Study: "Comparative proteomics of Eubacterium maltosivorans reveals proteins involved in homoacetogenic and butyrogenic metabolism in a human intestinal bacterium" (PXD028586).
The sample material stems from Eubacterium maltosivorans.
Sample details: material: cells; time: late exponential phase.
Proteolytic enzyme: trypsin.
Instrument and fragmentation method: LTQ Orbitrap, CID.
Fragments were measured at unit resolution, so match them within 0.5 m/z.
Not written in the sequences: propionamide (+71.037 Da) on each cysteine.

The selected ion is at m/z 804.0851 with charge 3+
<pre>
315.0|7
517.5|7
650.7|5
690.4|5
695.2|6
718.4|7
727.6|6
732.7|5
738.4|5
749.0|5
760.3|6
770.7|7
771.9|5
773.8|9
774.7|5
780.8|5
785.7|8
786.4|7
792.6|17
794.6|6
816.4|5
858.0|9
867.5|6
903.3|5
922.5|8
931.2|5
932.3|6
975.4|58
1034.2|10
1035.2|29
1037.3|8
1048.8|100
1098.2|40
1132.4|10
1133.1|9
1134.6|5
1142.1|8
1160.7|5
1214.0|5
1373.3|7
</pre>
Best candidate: TNVFSEEKPEVLDYIEKLEK
Confidence: confident
Modified residues: none
Cleavages seen: 6 of 19
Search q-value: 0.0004
Fragment matches:
1048.8  y17++
975.4  y16++
1098.2  y18++
1132.4  b19++ or y9-H2O
858.0  y14-H2O++
922.5  y7
1037.3  y8
315.0  b3
738.4  y12++